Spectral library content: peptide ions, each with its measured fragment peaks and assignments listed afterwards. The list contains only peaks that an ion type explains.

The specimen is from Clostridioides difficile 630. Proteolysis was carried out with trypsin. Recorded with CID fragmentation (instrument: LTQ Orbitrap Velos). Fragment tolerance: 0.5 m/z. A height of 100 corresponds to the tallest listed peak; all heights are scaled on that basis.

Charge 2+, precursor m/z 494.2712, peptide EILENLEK
147.05	6	y1
215.20	10	a2
225.05	5	b2-H2O
243.13	21	b2
276.13	13	y2
338.18	39	b3-H2O
364.41	15	y6-H2O 2+
373.25	55	y6 2+
389.26	14	y3
467.31	52	b4-H2O
485.07	94	precursor-H2O 2+
503.32	100	y4
614.37	8	y5-H2O
632.36	86	y5
694.41	23	b6-H2O
745.47	50	y6
823.36	38	b7-H2O
Estimated confidence: confident

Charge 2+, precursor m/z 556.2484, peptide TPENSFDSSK
199.14	7	b2
310.15	3	b3-H2O
321.19	19	y3
328.17	5	b3
414.25	3	a4
436.27	10	y4
442.26	7	b4
457.34	4	y8 2+
505.87	100	y9 2+
547.43	100	precursor-H2O 2+
583.25	12	y5
670.35	17	y6
671.36	4	y6 iso1
784.34	28	y7
785.38	9	y7 iso1
791.37	15	b7
792.36	5	b7 iso1
895.52	6	y8-H2O
896.53	3	y8-H2O iso1
913.43	30	y8
914.43	9	y8 iso1
1010.56	5	y9
Estimated confidence: confident

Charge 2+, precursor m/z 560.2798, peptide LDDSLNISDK
201.09	5	a2
229.08	12	b2
262.17	3	y2
344.17	7	b3
349.18	21	y3
350.21	2	y3 iso1
413.19	5	b4-H2O
414.25	2	b4-H2O iso1
431.22	7	b4
462.33	8	y4
463.32	2	y4 iso1
503.80	2	y9 2+
526.29	5	b5-H2O
527.41	2	b5-H2O iso1
544.30	9	b5
545.17	2	b5 iso1
551.09	100	precursor-H2O 2+
576.33	27	y5
577.32	4	y5 iso1
640.27	2	b6-H2O
641.36	4	b6-NH3
658.30	4	b6
689.40	19	y6
690.46	3	y6 iso1
753.49	4	b7-H2O
754.38	5	b7-NH3
755.35	2	b7-NH3 iso1
771.41	8	b7
772.46	3	b7 iso1
776.44	18	y7
777.45	4	y7 iso1
858.46	3	b8
873.49	2	y8-H2O
891.48	68	y8
892.44	18	y8 iso1
973.61	3	b9
1006.51	16	y9
1007.51	5	y9 iso1
Estimated confidence: confident

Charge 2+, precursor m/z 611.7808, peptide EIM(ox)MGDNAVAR
246.14	19	y2
345.22	14	y3
372.14	37	b3-H2O
490.73	36	y9 2+
513.27	22	y5-NH3
530.42	13	y5
547.47	12	y10 2+
578.14	16	b5
603.05	100	precursor-H2O 2+
645.39	12	y6
702.38	41	y7
833.44	40	y8
860.39	23	b8-H2O
959.38	31	b9-H2O
Estimated confidence: confident